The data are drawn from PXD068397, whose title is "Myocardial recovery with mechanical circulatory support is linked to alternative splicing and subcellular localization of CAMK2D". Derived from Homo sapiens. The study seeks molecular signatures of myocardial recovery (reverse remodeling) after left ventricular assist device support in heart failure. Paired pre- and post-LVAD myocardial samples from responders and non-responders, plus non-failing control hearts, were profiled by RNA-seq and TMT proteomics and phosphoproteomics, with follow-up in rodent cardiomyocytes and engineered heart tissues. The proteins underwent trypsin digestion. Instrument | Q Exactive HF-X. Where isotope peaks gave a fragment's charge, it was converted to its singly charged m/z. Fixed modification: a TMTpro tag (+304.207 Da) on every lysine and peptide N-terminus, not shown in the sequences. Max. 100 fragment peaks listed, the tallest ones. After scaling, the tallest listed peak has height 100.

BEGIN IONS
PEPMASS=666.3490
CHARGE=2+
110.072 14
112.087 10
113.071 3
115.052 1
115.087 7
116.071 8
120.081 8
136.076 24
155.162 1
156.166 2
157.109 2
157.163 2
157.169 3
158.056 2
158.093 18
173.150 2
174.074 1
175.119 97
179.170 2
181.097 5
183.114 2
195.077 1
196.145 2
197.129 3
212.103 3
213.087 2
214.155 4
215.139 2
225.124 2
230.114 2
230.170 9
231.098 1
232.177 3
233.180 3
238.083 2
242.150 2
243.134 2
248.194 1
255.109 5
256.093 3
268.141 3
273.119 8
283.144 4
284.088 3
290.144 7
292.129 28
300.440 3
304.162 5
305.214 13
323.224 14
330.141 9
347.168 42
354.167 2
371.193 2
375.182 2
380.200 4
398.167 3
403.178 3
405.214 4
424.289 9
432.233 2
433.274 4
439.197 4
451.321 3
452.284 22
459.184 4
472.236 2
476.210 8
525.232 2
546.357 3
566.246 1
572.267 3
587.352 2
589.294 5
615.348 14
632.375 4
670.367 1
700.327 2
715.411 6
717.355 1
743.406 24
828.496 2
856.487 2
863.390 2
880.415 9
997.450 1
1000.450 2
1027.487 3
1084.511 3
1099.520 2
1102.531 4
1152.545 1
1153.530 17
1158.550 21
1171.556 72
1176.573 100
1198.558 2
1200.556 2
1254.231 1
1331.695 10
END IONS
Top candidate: FYQIEGDR
Estimated confidence: 0.99
Other candidates: nothing close
PTMs: only the fixed ones; Theoretical neutral mass: 1330.6842 Da; Precursor mass error: -0.6 ppm; Backbone bonds with an ion: 7 of 7; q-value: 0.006; Source protein: Cartilage intermediate layer protein 1 (CILP, O75339); Position in protein: 914-921; Residues the ladder does not order: none
Marked peaks: imm(R-NH3) (112.09); imm(F) (120.08); imm(Y) (136.08); y1-H2O (157.11); y1-NH3 (158.09); y1 (175.12); internal QI-CO (214.16); internal IE-CO (215.14); internal IE-H2O (225.12); internal QI (242.15); internal IE (243.13); y2-NH3 (273.12); y2 (290.14); internal YQ (292.13); intact tag (305.21); y3-NH3 (330.14); y3 (347.17); internal QIE (371.19); internal YQI (405.21); a1 (424.29); b1 (452.28); y4-NH3 (459.18); y4 (476.21); y5-NH3 (572.27); a2 (587.35); y5 (589.29); b2 (615.35); y6-NH3 (700.33); a3 (715.41); y6 (717.36); b3 (743.41); a4 (828.50); b4 (856.49); y7-NH3 (863.39); y7 (880.42); p (1331.70)